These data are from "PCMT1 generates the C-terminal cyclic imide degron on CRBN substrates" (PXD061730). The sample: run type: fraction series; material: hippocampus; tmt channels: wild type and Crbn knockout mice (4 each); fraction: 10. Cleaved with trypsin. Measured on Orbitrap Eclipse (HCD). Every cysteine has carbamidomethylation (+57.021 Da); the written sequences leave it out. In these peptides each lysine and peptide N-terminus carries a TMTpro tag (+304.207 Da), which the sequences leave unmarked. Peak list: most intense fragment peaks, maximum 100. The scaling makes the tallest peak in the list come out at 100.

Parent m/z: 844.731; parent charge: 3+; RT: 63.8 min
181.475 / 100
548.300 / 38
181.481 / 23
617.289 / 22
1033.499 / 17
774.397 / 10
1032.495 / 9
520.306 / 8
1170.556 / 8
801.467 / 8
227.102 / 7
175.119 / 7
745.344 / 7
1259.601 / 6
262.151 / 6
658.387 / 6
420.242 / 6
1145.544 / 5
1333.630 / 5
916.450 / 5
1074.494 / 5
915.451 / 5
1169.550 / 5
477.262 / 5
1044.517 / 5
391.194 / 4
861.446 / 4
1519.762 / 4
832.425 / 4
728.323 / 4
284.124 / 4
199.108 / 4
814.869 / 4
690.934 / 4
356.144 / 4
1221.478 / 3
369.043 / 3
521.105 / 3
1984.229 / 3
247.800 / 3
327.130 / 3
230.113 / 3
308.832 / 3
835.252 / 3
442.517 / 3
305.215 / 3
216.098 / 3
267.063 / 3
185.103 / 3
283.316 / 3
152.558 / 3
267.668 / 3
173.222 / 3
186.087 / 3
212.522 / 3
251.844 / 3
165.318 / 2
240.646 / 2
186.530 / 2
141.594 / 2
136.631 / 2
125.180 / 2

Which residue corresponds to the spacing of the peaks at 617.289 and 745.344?
The interval measures 128.055 and matches glutamine (Q), residue mass 128.059.

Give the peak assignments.
175.119 = y_1; 262.151 = y_2; 284.124 = internal-PEG; 305.215 = whole tag; 356.144 = internal-PEE; 391.194 = y_3; 420.242 = b_1; 477.262 = b_2; 520.306 = a_3; 548.300 = b_3; 617.289 = y_5; 728.323 = y_6-NH3; 745.344 = y_6; 774.397 = b_5; 915.451 = y_8; 916.450 = y_8 iso1; 1074.494 = b_8; 1145.544 = b_9

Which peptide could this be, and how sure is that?
1. DGAPEGQDAENTQAVQPEESR (confidence 0.99)

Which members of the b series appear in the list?
b1, b2, b3, b5, b8 and b9.

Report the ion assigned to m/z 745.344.
The ion observed at m/z 745.344 is y_6. It represents the last 6 residues (QPEESR), charge 1+.

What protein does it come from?
ATP-binding cassette sub-family C member 4 (Abcc4, E9Q236, Mus musculus), residues 671 to 691.